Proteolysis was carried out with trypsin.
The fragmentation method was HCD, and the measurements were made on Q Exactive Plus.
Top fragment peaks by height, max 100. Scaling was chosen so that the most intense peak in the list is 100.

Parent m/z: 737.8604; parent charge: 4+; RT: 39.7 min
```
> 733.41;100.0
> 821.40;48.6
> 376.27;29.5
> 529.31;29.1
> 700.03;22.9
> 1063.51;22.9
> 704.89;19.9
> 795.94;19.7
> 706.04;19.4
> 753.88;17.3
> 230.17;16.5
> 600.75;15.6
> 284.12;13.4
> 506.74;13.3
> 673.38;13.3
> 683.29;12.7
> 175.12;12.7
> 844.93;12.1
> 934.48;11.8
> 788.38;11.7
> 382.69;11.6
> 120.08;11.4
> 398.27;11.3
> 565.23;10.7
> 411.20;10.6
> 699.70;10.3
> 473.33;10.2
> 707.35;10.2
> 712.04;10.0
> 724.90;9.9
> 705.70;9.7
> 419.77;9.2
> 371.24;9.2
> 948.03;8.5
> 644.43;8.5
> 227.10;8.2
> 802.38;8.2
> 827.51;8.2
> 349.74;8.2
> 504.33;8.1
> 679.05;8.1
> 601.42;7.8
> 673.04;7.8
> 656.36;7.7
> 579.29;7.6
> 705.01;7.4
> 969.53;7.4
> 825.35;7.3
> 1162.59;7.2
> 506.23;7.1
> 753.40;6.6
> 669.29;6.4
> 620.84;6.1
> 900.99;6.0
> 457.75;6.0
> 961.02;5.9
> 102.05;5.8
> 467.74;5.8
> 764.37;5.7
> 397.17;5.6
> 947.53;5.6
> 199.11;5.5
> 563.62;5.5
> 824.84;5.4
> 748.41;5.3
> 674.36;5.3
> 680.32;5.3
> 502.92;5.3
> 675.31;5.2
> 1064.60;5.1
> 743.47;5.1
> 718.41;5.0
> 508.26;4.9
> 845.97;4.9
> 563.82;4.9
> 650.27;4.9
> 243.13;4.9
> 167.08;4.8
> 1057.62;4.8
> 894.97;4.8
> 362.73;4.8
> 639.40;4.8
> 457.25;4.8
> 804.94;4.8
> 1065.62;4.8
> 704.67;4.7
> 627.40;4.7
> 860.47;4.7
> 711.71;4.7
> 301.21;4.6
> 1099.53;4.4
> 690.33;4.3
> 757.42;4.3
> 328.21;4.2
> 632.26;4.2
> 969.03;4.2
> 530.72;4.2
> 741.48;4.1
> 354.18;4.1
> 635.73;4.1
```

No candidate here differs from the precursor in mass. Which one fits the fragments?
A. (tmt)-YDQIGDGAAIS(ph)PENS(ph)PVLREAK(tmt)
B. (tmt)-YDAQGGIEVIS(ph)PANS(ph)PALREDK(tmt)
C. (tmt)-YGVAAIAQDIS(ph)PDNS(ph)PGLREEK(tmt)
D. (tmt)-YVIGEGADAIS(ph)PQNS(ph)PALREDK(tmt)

Result: B, (tmt)-YDAQGGIEVIS(ph)PANS(ph)PALREDK(tmt).

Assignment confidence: 99%
Peak labels: 102.05 [immonium E], 230.17 [tag ion], 376.27 [y1], 502.92 [y11+++], 508.26 [b2], 529.31 [y7++], 563.82 [y8-H3PO4++], 579.29 [b3], 620.84 [y9-H3PO4++], 656.36 [y10-H3PO4++], 690.33 [b4-NH3], 704.89 [y11-H3PO4++], 707.35 [b4], 753.88 [y11++], 764.37 [b5], 788.38 [y12-H3PO4++], 821.40 [b6], 844.93 [y13-H3PO4++], 934.48 [b7], 1057.62 [y7], 1063.51 [b8], 1162.59 [b9]